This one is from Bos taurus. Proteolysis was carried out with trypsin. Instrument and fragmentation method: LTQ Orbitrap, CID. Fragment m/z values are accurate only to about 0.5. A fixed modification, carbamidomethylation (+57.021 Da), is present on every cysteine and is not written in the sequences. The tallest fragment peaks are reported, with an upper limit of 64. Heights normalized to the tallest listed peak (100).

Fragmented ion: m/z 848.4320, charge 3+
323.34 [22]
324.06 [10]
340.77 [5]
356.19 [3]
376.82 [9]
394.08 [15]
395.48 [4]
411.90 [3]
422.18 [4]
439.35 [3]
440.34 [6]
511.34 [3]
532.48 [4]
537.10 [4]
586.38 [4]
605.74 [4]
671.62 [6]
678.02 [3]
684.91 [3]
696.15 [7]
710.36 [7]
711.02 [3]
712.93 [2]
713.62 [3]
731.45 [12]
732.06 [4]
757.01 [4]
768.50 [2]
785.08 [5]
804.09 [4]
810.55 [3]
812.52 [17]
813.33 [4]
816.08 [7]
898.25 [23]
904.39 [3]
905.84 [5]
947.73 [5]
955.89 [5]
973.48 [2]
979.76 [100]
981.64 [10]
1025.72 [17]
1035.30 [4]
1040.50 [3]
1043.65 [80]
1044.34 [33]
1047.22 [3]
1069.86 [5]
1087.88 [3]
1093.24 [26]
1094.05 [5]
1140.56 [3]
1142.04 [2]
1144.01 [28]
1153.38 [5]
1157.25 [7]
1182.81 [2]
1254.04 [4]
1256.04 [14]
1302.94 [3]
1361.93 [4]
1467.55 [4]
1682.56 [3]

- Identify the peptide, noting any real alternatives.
  EQTVQYILTLVDDTLQENHQR
Estimated confidence: 99%

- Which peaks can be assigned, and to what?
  {"586.38": "b5", "678.02": "y11²⁺", "731.45": "b6-H2O", "785.08": "y13²⁺", "810.55": "b14²⁺", "898.25": "y15²⁺", "979.76": "y16²⁺", "1025.72": "y8", "1043.65": "y17²⁺", "1093.24": "y18²⁺", "1140.56": "y9", "1144.01": "y19²⁺"}

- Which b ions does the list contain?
  b5 and b14.

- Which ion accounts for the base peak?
  Peak m/z 979.76 -> y16²⁺: the last 16 residues (YILTLVDDTLQENHQR), charge 2+.

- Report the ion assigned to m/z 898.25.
  The peak at m/z 898.25 is assigned to y15²⁺, which represents the last 15 residues (ILTLVDDTLQENHQR), charge 2+.